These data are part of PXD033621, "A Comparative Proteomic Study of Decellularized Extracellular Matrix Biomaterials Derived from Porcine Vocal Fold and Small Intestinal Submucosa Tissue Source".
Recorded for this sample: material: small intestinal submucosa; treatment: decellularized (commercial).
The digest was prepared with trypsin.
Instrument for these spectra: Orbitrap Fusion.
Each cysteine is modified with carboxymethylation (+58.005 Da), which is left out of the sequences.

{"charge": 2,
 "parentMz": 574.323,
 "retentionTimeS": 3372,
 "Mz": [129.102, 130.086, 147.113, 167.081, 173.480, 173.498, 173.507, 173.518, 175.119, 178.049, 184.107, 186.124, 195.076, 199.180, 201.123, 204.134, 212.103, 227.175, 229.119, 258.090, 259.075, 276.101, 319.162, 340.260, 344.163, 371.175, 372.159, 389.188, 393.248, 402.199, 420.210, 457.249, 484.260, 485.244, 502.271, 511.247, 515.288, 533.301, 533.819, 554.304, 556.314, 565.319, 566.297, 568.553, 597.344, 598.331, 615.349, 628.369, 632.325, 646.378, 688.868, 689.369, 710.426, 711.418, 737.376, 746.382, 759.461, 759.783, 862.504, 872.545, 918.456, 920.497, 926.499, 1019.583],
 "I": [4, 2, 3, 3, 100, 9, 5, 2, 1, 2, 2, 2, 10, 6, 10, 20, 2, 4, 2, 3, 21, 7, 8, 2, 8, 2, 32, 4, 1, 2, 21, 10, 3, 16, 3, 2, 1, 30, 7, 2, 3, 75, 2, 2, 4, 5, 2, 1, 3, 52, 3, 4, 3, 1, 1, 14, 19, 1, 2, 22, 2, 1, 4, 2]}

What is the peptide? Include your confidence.
QM[+15.9949]LIIITDGK, probability 99%

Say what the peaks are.
- y1-H2O, 129.10
- y1-NH3, 130.09
- y1, 147.11
- y2-H2O, 186.12
- int LI-CO, 199.18
- y2, 204.13
- b2-CH4SO, 212.10
- int LI, 227.18
- b2-H2O, 258.09
- b2-NH3, 259.08
- b2, 276.10
- y3, 319.16
- int LII, 340.26
- b3-H2O, 371.18
- b3-NH3, 372.16
- b3, 389.19
- y4-H2O, 402.20
- y4, 420.21
- b4-H2O, 484.26
- b4-NH3, 485.24
- b4, 502.27
- y5-H2O, 515.29
- precursor-H2O^2, 565.32
- b5-H2O, 597.34
- b5-NH3, 598.33
- b5, 615.35
- y6-H2O, 628.37
- y6, 646.38
- b6-H2O, 710.43
- b6-NH3, 711.42
- y7, 759.46
- y8, 872.55
- b8-H2O, 926.50
- y9, 1019.58

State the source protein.
Collagen alpha-5(VI) chain (COL6A5, A0A8D1H7U8), residues 911 to 920 (shared; other genes: 8).